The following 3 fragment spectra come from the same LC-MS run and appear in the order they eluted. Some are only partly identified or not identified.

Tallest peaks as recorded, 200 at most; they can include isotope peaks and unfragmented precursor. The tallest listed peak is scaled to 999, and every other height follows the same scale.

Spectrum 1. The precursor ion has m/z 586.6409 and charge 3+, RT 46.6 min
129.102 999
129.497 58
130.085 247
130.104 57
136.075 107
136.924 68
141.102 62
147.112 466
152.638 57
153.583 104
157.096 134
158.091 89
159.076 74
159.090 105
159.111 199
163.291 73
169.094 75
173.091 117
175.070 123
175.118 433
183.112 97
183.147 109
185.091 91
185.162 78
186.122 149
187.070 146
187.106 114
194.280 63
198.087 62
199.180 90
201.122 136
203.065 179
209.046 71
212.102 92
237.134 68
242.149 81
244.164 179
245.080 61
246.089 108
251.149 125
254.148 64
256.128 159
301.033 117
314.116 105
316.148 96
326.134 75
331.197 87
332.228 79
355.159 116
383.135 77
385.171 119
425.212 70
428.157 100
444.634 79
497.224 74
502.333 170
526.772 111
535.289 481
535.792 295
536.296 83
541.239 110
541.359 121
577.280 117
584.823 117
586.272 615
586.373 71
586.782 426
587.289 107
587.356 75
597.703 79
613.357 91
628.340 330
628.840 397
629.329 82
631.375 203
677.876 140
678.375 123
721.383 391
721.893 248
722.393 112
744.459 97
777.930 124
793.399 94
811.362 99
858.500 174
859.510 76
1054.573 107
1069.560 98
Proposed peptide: SDISVSVPSNTEPLRR via the M+1 peak
Certainty: 99%
Observed mass: 1756.901 Da (M+1 peak)
Peaks accounted for: y1+ = 175.118 | y4+ = 541.359 | y9+ = 1069.560 | y9++ = 535.289 | y10++ = 584.823 | y11++ = 628.340 | y12++ = 677.876 | y13++ = 721.383 | y14++ = 777.930 | b2+ = 203.065 | b3+ = 316.148 | y1-NH3+ = 158.091 | y9-NH3++ = 526.772 | b4-H2O+ = 385.171 | a2+ = 175.070 | y9++ 13C = 535.792 | y9++ 13C2 = 536.296 | y11++ 13C = 628.840 | y12++ 13C = 678.375

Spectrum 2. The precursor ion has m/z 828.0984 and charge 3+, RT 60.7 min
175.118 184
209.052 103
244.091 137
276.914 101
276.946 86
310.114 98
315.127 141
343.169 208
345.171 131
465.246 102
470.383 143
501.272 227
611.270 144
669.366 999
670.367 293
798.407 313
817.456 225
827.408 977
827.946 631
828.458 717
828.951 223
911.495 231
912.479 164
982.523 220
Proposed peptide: IAPLHGDLPQAAQDAAIEPAPAGTR via the M+2 peak
Certainty: 90%
Observed mass: 2481.273 Da (M+2 peak)
Peaks accounted for: y1+ = 175.118 | y5+ = 501.272 | y7+ = 669.366 | y8+ = 798.407 | y9+ = 911.495 | y10+ = 982.523 | b8+ = 817.456 | QD internal = 244.091 | HGD internal = 310.114 | AQD internal = 315.127 | y7+ 13C = 670.367

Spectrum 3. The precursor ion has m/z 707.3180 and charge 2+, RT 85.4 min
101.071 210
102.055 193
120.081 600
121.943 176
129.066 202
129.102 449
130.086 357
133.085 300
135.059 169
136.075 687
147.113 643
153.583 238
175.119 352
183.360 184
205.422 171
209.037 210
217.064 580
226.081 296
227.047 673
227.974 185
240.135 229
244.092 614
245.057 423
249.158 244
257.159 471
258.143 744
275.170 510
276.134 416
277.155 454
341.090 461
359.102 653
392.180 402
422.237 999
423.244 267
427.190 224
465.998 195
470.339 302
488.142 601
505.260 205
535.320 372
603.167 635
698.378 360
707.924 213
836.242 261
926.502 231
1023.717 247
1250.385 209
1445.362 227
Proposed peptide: C[+39.9949]TNEDLYLFQK
Certainty: 75%
Observed mass: 1412.621 Da
Peaks accounted for: y1+ = 147.113 | y2+ = 275.170 | y3+ = 422.237 | y4+ = 535.320 | y5+ = 698.378 | y7+ = 926.502 | b2+ = 245.057 | b3+ = 359.102 | b4+ = 488.142 | b5+ = 603.167 | y1-H2O+ = 129.102 | y1-NH3+ = 130.086 | y2-H2O+ = 257.159 | y2-NH3+ = 258.143 | b2-H2O+ = 227.047 | b3-H2O+ = 341.090 | a2+ = 217.064 | NE-H2O internal = 226.081 | NE internal = 244.092 | LY-CO internal = 249.158 | FQ internal = 276.134 | LY internal = 277.155 | DLY internal = 392.180 | DLYL internal = 505.260 | Q immonium = 101.071 | E immonium = 102.055 | F immonium = 120.081 | Y immonium = 136.075 | y3+ 13C = 423.244

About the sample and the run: Origin (species): Nitrospira moscoviensis. Sample conditions: run type: fraction series; strain: M-1; genome: NZ_CP011801.1; material: cells; medium: NOB mineral salts medium with nitrite; setting: membrane bioreactor, steady state; extract: soluble protein fraction, high pH reversed-phase fractionated; fraction: high pH fraction 4. Proteolytic enzyme: trypsin. Instrument of acquisition: Q Exactive.